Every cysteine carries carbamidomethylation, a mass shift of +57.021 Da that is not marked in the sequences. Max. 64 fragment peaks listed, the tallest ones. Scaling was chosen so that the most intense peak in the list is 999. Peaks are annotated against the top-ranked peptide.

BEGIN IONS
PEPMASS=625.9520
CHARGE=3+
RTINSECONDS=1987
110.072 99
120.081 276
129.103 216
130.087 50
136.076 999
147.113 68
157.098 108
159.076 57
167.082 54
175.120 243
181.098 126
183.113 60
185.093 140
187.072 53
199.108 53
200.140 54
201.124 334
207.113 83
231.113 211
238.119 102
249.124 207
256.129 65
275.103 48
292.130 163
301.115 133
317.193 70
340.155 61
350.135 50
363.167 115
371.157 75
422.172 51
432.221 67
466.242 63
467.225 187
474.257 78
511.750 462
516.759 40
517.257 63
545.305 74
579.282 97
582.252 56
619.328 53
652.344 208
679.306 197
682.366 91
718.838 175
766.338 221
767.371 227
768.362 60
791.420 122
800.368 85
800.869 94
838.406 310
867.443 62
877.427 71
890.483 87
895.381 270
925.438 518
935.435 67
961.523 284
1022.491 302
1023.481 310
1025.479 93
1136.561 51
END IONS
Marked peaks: 120.081 Imm-F | 136.076 Imm-Y | 175.120 y1 | 249.124 a2 | 301.115 int. GEN | 340.155 y5 2+ | 350.135 int. YGE | 422.172 b3-H2O | 467.225 y3 | 582.252 y4 | 679.306 y5 | 718.838 y12 2+ | 766.338 y6 | 800.368 y13 2+ | 800.869 y13 2+ isotope | 895.381 y7 | 1023.481 y8 | 1136.561 y9
Possible sequences:
- EFYGENIKESPDYER, 99%
Formula: C83H118N20O30
Theoretical neutral mass: 1874.8323 Da
Precursor mass error: +1.0 ppm
Intensity explained: 38%
Taxon: Homo sapiens
Stretches of unproven order: E1-F2, G4-N6, Y13-E14
Probably co-isolated: DLPSADSVQYR (2+, m/z 625.81): 466.242 y3 | 652.344 y5 | 767.371 y6 | 838.406 y7 | 925.438 y8 | 1022.491 y9

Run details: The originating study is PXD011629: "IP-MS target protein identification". Sample conditions: material: SDS-PAGE gel band of immunoprecipitate; treatment: immunoprecipitation with monoclonal antibody; extract: antibody pull-down, in-gel digest. The protease used was trypsin. These are HCD spectra.